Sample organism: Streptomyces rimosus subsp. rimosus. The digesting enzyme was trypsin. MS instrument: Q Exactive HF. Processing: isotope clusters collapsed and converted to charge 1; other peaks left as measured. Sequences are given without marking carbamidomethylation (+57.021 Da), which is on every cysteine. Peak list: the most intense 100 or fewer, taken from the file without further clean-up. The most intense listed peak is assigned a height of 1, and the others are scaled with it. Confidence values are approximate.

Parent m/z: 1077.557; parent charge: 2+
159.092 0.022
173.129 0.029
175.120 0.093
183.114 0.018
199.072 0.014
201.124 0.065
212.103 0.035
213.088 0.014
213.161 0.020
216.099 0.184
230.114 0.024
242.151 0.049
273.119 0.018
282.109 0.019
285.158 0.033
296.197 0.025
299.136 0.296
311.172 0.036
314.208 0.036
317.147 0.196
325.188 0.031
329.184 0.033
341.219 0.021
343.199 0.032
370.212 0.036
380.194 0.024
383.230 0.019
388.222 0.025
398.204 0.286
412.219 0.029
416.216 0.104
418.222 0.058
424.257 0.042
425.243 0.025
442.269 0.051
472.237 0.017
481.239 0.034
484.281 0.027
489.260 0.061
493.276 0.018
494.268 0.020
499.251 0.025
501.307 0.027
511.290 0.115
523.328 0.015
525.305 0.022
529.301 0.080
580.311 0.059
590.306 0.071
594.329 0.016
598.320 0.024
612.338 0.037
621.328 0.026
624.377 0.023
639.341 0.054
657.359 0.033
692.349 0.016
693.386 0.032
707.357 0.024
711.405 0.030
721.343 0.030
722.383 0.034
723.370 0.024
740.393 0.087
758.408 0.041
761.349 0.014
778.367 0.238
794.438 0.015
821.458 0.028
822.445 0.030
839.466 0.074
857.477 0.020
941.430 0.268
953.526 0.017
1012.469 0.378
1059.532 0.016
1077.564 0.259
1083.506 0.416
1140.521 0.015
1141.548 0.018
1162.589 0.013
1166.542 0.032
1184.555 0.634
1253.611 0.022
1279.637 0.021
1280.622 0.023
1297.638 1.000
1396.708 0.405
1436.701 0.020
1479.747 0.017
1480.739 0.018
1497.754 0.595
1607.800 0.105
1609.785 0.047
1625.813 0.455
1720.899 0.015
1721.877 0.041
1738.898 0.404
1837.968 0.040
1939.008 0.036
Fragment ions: 175.120 = y1 | 418.222 = y3 | 489.260 = y4 | 590.306 = y5 | 721.343 = y6 | 778.367 = y7 | 941.430 = y8 | 1012.469 = y9 | 1083.506 = y10 | 1184.555 = y11 | 1297.638 = y12 | 1396.708 = y13 | 1497.754 = y14 | 1625.813 = y15 | 1738.898 = y16 | 1837.968 = y17 | 1939.008 = y18 | 216.099 = b2 | 317.147 = b3 | 416.216 = b4 | 529.301 = b5 | 657.359 = b6 | 758.408 = b7 | 857.477 = b8 | 761.349 = y7-NH3 | 1166.542 = y11-H2O | 1279.637 = y12-H2O | 1280.622 = y12-NH3 | 1479.747 = y14-H2O | 1480.739 = y14-NH3 | 1607.800 = y15-H2O | 1720.899 = y16-H2O | 1721.877 = y16-NH3 | 199.072 = b2-NH3 | 299.136 = b3-H2O | 398.204 = b4-H2O | 511.290 = b5-H2O | 740.393 = b7-H2O | 839.466 = b8-H2O | 953.526 = b9-NH3 | 388.222 = a4 | 501.307 = a5 | 1077.564 = p^2+ | 173.129 = internal TV-CO | 183.114 = internal TV-H2O | 201.124 = internal TV | 212.103 = internal QT-H2O | 213.161 = internal VL | 230.114 = internal QT | 242.151 = internal LQ | 296.197 = internal TVL-H2O | 311.172 = internal QTV-H2O | 314.208 = internal TVL | 325.188 = internal LQT-H2O | 329.184 = internal QTV | 341.219 = internal VLQ | 343.199 = internal LQT | 442.269 = internal QTVL | 159.092 = immonium W
Peptide: SQTVLQTVLTAAYGMTAGWR, probability 0.99
Modified residues: none; Molecular formula: C95H152N26O29S; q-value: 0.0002; Organism: Streptomyces rimosus